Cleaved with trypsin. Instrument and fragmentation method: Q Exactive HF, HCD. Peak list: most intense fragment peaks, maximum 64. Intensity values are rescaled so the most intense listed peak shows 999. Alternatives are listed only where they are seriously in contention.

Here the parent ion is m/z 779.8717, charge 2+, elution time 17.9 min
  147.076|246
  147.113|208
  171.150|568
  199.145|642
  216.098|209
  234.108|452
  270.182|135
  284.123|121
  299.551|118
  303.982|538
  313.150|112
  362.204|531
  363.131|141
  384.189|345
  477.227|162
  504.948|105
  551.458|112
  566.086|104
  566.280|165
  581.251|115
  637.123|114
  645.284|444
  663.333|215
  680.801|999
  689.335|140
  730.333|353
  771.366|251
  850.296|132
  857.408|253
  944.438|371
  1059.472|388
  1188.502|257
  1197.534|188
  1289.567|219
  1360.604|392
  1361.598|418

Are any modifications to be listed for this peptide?
None to report.

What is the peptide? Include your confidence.
VVATEDSGHSVDSGAK (confidence 0.99)

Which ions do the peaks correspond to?
147.113 y1
171.150 a2
199.145 b2
216.098 int(SGA)
270.182 b3
362.204 y4
477.227 y5
645.284 y13^2
663.333 y7
680.801 y14^2
730.333 y15^2
771.366 precursor-NH3^2
857.408 y9
944.438 y10
1059.472 y11
1188.502 y12
1197.534 b12
1289.567 y13
1360.604 y14
1361.598 y14 isotope